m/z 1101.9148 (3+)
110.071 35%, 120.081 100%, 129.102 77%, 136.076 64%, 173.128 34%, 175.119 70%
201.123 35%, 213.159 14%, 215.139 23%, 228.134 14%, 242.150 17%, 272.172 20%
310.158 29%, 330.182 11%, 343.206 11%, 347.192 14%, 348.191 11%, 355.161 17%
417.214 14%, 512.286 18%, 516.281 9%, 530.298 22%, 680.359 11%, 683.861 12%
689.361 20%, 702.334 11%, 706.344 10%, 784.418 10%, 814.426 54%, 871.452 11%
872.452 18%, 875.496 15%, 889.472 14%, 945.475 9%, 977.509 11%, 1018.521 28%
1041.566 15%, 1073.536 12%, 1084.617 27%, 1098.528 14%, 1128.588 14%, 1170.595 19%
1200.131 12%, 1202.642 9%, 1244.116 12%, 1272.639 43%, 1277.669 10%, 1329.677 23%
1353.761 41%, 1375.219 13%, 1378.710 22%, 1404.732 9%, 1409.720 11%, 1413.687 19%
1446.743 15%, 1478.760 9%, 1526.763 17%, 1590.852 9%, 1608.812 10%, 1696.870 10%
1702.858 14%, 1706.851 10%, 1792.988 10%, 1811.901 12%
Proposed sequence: SLFSLVLGFISDNVDHIDSLIGFPEQIAEK
Confidence: 90%
Molecular formula: C152H235N35O47
Calculated monoisotopic mass: 3302.7075 Da
Backbone bonds with an ion: 12 of 29
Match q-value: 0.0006
From protein: Leucine-rich repeat-containing protein 42 (LRRC42, Q9Y546)
Measured neutral mass: 3302.723 Da
Residues the ladder does not order: S1-L2, S4-L5, V6-L7, I10-V14, H16-I17, D18-I21, G22-F23, P24-I27, A28-K30
Identified fragments: y(3)+ 347.19; y(7)+ 814.43; y(9)+ 1018.52; y(13)+ 1446.74; y(15)+ 1696.87; y(16)+ 1811.90; y(21)++ 1170.60; y(22)++ 1244.12; y(23)++ 1272.64; y(25)++ 1378.71; y(27)++ 1478.76; b(2)+ 201.12; b(3)+ 348.19; y(1)-H2O+ 129.10; b(3)-H2O+ 330.18; b(4)-H2O+ 417.21; b(5)-H2O+ 530.30; a(2)+ 173.13; PEQ internal 355.16; imm. H 110.07; imm. F 120.08

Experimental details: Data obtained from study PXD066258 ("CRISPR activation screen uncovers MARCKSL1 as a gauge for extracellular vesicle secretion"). The specimen is from Homo sapiens. Digestion was done with trypsin. The spectra were recorded with HCD fragmentation.